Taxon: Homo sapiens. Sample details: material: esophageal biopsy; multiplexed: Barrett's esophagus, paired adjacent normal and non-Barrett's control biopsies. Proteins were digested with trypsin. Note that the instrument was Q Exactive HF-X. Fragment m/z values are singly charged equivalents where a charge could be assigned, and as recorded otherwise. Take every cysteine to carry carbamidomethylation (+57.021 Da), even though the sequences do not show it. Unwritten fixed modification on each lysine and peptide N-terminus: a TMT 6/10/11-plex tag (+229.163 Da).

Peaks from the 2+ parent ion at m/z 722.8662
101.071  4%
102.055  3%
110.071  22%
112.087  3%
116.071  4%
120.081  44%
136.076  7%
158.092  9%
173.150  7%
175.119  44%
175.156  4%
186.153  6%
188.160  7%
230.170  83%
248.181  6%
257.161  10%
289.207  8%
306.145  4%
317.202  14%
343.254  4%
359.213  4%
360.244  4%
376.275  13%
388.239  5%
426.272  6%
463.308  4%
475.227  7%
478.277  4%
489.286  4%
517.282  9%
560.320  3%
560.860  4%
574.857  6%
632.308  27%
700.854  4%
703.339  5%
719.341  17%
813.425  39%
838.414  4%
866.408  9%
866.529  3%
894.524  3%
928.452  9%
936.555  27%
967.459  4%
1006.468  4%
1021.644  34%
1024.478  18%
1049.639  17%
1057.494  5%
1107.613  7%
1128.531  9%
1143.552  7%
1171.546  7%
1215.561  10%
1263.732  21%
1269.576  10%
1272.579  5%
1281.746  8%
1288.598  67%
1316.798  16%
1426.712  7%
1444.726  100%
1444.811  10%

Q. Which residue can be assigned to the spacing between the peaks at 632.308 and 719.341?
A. The peaks are 87.033 apart, matching serine (S) with residue mass 87.032.

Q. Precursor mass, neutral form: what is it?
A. M = (m/z − 1.00728) × 2 = 1443.718 Da.

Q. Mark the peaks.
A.
y1 +R: 175.12
y4 +GFV: 478.28
y7 +SFT: 813.43
y8 +D: 928.45
y9 +E: 1057.49
y10 +A: 1128.53
b1 +S: 317.20
b2 +A: 388.24
b3 +E: 517.28
b4 +D: 632.31
b5 +S: 719.34
b6 +F: 866.41
b7 +T: 967.46
b8 +G: 1024.48
b9 +F: 1171.55
y1-NH3: 158.09
y2-NH3: 257.16
b8-H2O: 1006.47
a1: 289.21
a2: 360.24
a3: 489.29
a6: 838.41
a9: 1143.55
precursor: 1444.73
int(FTG): 306.15
imm(E): 102.06
imm(R-NH3): 112.09
imm(F): 120.08
intact tag: 230.17

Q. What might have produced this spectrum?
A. SAEDSFTGFVR
Match confidence: 99%

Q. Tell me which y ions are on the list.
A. y1, y4, y7, y8, y9 and y10.

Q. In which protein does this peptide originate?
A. LLGL scribble cell polarity complex component 2 (LLGL2, Q6P1M3), residues 704 to 714.